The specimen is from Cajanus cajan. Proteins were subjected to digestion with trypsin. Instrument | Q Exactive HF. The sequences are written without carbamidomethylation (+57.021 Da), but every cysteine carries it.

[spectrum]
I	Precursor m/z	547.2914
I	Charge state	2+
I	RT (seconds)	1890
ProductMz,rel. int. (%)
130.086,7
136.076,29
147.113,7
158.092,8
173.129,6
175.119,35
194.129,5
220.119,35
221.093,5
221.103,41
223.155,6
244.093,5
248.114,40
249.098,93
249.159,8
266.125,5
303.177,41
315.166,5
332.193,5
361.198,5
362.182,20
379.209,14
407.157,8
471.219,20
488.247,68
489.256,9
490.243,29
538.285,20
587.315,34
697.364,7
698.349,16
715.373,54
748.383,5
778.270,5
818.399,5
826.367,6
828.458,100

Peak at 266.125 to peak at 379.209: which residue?
Gap of 113.084 observed, consistent with residue mass 113.084 for leucine or isoleucine (L/I).

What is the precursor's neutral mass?
By the relation M = (m/z − 1.00728) × 2, M is 1092.568 Da.

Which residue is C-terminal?
Arginine, R.

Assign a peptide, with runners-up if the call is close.
QHLQVPSER (very high)

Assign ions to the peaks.
y1-NH3	158.092
y1	175.119
b2-H2O	248.114
b2-NH3	249.098
b2	266.125
b3-H2O	361.198
b3-NH3	362.182
b3	379.209
y4-NH3	471.219
y4	488.247
b4-H2O	489.256
b4-NH3	490.243
p-H2O(2+)	538.285
y5	587.315
y6-H2O	697.364
y6-NH3	698.349
y6	715.373
y7	828.458

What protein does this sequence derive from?
AC transposase (KK1_043357, A0A151QZC1), residues 363 to 371 (shared; other genes: 2).

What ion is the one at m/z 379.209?
The peak at m/z 379.209 is assigned to b3, which represents the first 3 residues (QHL), charge 1+.